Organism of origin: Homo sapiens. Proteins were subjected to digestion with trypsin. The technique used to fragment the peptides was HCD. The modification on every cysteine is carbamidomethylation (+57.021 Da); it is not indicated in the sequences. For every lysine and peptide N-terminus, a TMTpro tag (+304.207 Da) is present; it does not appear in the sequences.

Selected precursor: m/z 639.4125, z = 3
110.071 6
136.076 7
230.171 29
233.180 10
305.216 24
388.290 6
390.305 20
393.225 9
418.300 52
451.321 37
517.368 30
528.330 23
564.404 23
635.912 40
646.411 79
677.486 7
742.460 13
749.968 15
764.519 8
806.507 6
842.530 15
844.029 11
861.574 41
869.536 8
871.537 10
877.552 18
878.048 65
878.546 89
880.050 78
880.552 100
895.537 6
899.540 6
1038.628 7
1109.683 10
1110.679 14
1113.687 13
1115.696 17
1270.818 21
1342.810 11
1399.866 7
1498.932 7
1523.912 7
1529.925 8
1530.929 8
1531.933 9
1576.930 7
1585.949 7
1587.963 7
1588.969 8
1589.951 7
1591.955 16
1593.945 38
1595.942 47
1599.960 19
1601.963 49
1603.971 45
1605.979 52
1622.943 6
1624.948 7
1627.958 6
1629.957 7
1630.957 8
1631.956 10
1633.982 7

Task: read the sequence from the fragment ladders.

The uncharged mass of the precursor at m/z 639.4125 (3+) is 1915.216 Da.

y ladder (C-terminus first), start = water + proton (19.018):
y1 451.321: +432.303 = K(+304.21)
y2 564.404: +113.083 = L/I
y3 677.486: +113.082 = L/I
y4 764.519: +87.033 = S
y5 861.574: +97.055 = P
y(n) 1270.818: +409.244 = an unassigned stretch
y(n) 1399.866: +129.048 = E
y(n) 1498.932: +99.066 = V
Last y ion to MH+: 417.29 = L/I with the terminal +304.21

b fragments, read from the N-terminus, starting with one proton (1.007):
b1 418.300: +417.293 = L/I with the terminal +304.21
b2 517.368: +99.068 = V
b3 646.411: +129.043 = E
b5 842.530: +196.119 = a gap (could be P + V, in either order)

The complement of y 861.574 lies 213.13 from b 842.530: a gap (could be G + R, or N + V, in either order)

Putting the steps together: LVE<gap 196.119><gap 213.13>PSLLK. This is not a full sequence. L is written for L/I.

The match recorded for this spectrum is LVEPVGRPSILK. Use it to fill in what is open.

196.119 = PV (calculated 196.121)
213.13 = GR (calculated 213.123)
The peptide's calculated mass is 1915.212 Da.

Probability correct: 99%
Peaks accounted for: 451.321 -> y1 +K | 564.404 -> y2 +L | 677.486 -> y3 +I | 764.519 -> y4 +S | 861.574 -> y5 +P | 1270.818 -> y9 | 635.912 -> y9^2 | 1399.866 -> y10 +E | 1498.932 -> y11 +V | 749.968 -> y11^2 | 418.300 -> b1 +L | 517.368 -> b2 +V | 646.411 -> b3 +E | 842.530 -> b5 +PV | 528.330 -> b7^2 +GR | 1038.628 -> b7-17 | 390.305 -> a1 | 305.216 -> intact tag